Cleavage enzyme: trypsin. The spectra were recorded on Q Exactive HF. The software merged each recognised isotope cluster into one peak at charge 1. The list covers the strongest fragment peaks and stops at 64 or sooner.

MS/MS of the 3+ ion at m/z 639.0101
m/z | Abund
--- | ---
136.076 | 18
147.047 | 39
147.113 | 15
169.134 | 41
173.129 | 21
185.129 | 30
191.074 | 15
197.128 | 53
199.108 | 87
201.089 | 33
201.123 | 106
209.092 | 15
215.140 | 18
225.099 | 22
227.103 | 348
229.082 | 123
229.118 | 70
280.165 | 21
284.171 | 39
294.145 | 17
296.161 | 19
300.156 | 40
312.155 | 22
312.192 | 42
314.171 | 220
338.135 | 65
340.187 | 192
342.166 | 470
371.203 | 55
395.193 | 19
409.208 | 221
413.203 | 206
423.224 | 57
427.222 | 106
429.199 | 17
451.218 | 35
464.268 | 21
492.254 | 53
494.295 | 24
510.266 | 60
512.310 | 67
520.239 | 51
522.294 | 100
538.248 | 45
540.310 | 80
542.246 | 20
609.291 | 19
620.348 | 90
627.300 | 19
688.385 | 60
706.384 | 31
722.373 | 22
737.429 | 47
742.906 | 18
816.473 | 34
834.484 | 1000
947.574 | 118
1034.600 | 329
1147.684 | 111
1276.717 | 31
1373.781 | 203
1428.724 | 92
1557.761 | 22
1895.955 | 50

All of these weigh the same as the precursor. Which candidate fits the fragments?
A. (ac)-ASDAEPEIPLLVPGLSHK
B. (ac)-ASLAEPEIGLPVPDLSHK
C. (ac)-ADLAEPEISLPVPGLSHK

(ac)-ADLAEPEISLPVPGLSHK, option C. Number of matched b and y ions: 5 for A, 6 for B and 14 for C.

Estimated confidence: 0.99
Peak assignments: {"147.113": "y1", "169.134": "int PV-28", "173.129": "int IS-28", "185.129": "int LA", "197.128": "int PV", "199.108": "int EP-28", "201.089": "a2", "201.123": "int IS", "209.092": "int EP-18", "225.099": "int SH", "227.103": "int EP", "229.082": "b2", "229.118": "int DL", "284.171": "y2", "300.156": "int DLA", "314.171": "a3", "340.187": "int PEI", "342.166": "b3", "371.203": "y3", "395.193": "b4-18", "413.203": "b4", "429.199": "int DLAE", "492.254": "int PGLSH", "542.246": "b5", "620.348": "y6-18", "737.429": "y7", "742.906": "y14-18^2", "816.473": "y8-18", "834.484": "y8", "947.574": "y9", "1034.600": "y10", "1147.684": "y11", "1276.717": "y12", "1373.781": "y13"}